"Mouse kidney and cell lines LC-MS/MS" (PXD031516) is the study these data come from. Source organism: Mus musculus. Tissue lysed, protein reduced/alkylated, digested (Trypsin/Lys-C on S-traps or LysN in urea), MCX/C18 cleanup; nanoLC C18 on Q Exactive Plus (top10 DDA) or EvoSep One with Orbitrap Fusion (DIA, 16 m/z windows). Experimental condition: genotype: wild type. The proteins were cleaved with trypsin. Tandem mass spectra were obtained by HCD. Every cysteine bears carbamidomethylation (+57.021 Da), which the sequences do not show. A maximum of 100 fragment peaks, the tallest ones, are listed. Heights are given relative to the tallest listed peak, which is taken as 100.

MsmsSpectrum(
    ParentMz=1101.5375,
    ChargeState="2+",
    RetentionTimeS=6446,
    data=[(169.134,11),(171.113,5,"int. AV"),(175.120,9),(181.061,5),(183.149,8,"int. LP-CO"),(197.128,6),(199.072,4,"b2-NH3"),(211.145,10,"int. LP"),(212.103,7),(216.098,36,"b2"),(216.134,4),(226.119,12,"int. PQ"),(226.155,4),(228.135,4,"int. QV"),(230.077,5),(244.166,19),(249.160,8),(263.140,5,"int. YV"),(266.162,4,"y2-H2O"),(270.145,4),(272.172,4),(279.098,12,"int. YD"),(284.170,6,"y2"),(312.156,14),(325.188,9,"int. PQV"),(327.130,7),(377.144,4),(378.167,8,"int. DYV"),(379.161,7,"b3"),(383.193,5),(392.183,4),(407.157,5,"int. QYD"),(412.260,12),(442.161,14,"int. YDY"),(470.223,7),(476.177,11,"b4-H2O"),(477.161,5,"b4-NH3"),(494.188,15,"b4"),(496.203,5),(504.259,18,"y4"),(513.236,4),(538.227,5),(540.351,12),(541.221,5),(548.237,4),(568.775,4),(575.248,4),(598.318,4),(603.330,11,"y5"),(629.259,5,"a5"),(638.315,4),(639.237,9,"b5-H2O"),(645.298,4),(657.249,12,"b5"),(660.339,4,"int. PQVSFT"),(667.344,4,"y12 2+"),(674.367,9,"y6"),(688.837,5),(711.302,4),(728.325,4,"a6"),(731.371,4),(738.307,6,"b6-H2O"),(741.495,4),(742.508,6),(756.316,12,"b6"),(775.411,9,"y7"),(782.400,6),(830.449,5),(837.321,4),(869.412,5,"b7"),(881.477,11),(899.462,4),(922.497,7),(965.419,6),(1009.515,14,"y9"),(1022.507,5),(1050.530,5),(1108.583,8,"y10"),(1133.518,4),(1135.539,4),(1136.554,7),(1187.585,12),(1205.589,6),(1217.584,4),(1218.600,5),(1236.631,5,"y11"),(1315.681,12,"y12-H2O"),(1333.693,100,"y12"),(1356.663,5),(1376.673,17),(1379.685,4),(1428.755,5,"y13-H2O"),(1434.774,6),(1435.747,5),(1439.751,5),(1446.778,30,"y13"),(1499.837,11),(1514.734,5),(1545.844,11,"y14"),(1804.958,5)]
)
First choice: SQYDYVLPQVSFTAVGYHK
Est. probability: 0.90
Next best: none close
Modified residues: none
Molecular formula: C103H148N24O30
Calculated mass: 2201.0793 Da
Precursor mass error: -8.6 ppm
Share of listed intensity explained: 56%
Backbone bonds with an ion: 14 of 18
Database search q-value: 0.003
From protein: BOS complex subunit NOMO1 (Nomo1, Q6GQT9)
Position in protein: 1113-1131